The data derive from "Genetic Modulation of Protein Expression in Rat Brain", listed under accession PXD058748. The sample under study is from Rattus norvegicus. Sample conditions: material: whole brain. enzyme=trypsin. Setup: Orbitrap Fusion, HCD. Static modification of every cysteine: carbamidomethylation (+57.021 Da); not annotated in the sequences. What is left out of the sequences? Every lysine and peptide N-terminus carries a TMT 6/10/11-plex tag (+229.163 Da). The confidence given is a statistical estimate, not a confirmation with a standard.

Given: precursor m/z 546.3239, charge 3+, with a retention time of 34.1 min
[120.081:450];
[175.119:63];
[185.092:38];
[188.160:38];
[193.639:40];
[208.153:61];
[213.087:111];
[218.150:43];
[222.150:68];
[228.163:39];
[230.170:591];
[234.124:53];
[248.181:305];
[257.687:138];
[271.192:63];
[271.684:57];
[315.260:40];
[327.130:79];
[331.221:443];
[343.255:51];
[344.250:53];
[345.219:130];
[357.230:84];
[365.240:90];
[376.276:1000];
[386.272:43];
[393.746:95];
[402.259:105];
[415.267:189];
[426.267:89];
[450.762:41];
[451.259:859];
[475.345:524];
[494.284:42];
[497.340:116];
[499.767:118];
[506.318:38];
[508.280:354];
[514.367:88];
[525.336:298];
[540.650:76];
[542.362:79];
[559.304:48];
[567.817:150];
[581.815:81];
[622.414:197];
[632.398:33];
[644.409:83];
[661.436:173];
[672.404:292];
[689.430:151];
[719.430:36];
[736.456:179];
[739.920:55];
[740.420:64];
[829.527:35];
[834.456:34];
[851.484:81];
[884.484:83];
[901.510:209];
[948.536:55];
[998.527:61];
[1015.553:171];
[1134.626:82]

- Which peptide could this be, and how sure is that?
  RGVFPDNFVK, 99%

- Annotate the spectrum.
  y1 at 376.276, y2 at 475.345, y3 at 622.414, y4 at 736.456, y5 at 851.484, y6 at 948.536, b1 at 386.272, b1^2+ at 193.639, b2^2+ at 222.150, b3 at 542.362, b3^2+ at 271.684, b4 at 689.430, b4^2+ at 345.219, b5^2+ at 393.746, b6 at 901.510, b6^2+ at 451.259, b7 at 1015.553, b7^2+ at 508.280, b8^2+ at 581.815, y4-17 at 719.430, y5-17 at 834.456, b2-17 at 426.267, b3-17 at 525.336, b4-17 at 672.404, b6-17 at 884.484, b7-17 at 998.527, b7-17^2+ at 499.767, a3 at 514.367, a4 at 661.436, p-17^3+ at 540.650, int PD-28 at 185.092, int PD at 213.087, int PDN at 327.130, imm. F at 120.081, cleaved tag at 230.170

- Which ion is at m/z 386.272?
  The peak at m/z 386.272 belongs to b1, i.e. the first residue (R), charge 1+.

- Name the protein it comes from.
  SH3 domain-containing kinase-binding protein 1 (Sh3kbp1, Q925Q9), residues 359 to 368.

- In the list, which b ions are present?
  b1, b2, b3, b4, b5, b6, b7 and b8.